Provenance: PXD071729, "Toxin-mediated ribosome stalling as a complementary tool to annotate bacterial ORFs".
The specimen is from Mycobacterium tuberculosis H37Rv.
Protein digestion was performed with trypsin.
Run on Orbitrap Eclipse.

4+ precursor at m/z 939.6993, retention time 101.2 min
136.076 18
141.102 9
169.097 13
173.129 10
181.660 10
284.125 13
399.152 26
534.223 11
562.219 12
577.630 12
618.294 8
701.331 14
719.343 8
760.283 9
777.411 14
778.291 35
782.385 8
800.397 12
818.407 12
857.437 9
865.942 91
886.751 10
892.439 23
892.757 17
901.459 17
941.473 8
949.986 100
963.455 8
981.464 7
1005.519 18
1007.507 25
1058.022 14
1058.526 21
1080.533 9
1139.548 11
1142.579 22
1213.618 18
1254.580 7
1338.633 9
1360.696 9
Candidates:
* SITSMQAVYVPADDYTDPAPATTFAHLDATTELSR	firm, 99%
Modifications: none | Calculated mass: 3754.7672 Da | Matched intensity: 87% | Bonds covered: 17 of 34 | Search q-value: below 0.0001 | Source protein: ATP synthase subunit beta (atpD, P9WPU5) | Position in protein: 312-346 | Taxon: Mycobacterium tuberculosis | Neutral mass: 3754.768 Da | Order taken from the database: S1-A7, P11-A12, P20-T23, A29-R35
Peak assignments:
  136.076 immonium Y
  141.102 internal PA-28
  169.097 internal PA
  173.129 a2
  284.125 internal PAD
  399.152 internal PADD
  562.219 internal PADDY
  577.630 y16^3
  701.331 b7-18
  719.343 b7
  777.411 y7
  800.397 b8-18
  818.407 b8
  857.437 y16-17^2
  865.942 y16^2
  892.439 y8
  892.757 y25^3
  901.459 y17^2
  941.473 y18-17^2
  949.986 y18^2
  963.455 b9-18
  981.464 b9
  1005.519 y9
  1007.507 y19^2
  1058.022 y20^2
  1058.526 y20^2 iso1
  1080.533 b10
  1139.548 y21^2
  1142.579 y10
  1213.618 y11
  1254.580 y23^2
  1338.633 y25^2
  1360.696 y12